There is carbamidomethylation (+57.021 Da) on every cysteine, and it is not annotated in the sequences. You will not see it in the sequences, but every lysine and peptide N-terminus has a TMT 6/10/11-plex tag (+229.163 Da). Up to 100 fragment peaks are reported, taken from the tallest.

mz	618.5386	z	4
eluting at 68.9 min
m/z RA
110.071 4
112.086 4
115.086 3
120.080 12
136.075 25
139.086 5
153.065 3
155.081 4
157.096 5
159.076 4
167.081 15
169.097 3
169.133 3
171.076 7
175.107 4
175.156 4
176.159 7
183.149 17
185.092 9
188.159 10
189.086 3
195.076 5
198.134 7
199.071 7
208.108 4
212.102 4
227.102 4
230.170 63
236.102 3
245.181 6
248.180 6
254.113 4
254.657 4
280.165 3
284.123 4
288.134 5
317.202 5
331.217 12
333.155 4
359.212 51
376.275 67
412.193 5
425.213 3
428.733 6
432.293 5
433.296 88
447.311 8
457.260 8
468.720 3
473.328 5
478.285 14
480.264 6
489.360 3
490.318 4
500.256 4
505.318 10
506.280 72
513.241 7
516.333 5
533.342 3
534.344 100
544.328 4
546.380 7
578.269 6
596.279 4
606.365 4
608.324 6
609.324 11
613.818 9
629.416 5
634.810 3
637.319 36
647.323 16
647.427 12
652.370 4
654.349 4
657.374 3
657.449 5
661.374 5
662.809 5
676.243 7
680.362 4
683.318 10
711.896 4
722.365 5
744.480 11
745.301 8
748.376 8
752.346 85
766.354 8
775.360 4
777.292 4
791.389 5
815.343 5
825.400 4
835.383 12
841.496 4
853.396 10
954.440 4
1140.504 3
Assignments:
376.275 → y1 +K
433.296 → y2 +G
534.344 → y3 +T
647.427 → y4 +L
744.480 → y5 +P
359.212 → b1 +E
506.280 → b2 +F
637.319 → b3 +M
752.346 → b4 +D
853.396 → b5 +T
954.440 → b6 +T
1140.504 → b8 +GE
516.333 → y3-18
629.416 → y4-18
835.383 → b5-18
683.318 → b10-98^2
815.343 → b12-98^2
331.217 → a1
478.285 → a2
609.324 → a3
825.400 → a5
159.076 → int(TG)
112.086 → immonium R-17
120.080 → immonium F
230.170 → whole tag
Top candidate: EFMDTTGERS[Phospho]PS[Phospho]PLTGK (strong, 95%)
Modified residues: phosphorylation on S10 and phosphorylation on S12
Chemical formula: C94[13C]8H167N23[15N]2O39P2S
Precursor error: -0.2 ppm
Intensity explained: 62%
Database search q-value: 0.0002
Organism: Homo sapiens
Residues the ladder does not order: G7-E8, R9-S12

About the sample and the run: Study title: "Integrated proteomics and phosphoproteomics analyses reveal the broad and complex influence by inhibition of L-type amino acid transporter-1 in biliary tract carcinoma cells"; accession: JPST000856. The analysed material came from Homo sapiens. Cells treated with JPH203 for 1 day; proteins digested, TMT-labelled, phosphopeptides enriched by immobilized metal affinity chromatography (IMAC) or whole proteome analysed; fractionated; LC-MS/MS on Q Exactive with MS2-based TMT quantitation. Conditions of this sample: strain: KKU-100; material: biliary tract cancer cells; extract: IMAC phosphopeptide enrichment. The proteins had been digested by trypsin. Data acquired on Q Exactive.